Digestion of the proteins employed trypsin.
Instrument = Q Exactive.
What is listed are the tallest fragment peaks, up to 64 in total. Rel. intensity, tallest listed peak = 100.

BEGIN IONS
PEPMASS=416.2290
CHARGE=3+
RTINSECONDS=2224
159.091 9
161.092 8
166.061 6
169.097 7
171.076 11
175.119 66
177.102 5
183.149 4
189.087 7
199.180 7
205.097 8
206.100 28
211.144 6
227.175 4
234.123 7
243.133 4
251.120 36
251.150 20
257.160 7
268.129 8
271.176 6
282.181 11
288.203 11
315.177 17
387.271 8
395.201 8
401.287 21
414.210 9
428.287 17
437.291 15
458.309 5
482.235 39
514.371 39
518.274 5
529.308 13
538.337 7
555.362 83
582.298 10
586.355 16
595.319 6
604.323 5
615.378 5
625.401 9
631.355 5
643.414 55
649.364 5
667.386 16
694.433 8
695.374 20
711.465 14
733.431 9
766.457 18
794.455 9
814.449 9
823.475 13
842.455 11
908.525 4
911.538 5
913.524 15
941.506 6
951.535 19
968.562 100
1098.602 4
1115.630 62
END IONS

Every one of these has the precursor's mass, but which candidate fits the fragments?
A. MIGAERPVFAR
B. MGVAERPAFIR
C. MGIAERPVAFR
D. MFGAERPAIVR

Pick D, MFGAERPAIVR. Matching the b and y ions to the spectrum gives 2 for A, 3 for B, 2 for C and 8 for D.

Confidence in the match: firm, 99%
Fragment matches: 175.119: y1; 387.271: y3; 458.309: y4; 555.362: y5; 711.465: y6; 911.538: y8; 968.562: y9; 1115.630: y10; 257.160: y2-NH3; 538.337: y5-NH3; 694.433: y6-NH3; 823.475: y7-NH3; 951.535: y9-NH3; 1098.602: y10-NH3; 251.120: a2; 169.097: internal-PA; 177.102: internal-FG-CO; 205.097: internal-FG; 282.181: internal-PAI; 414.210: internal-GAER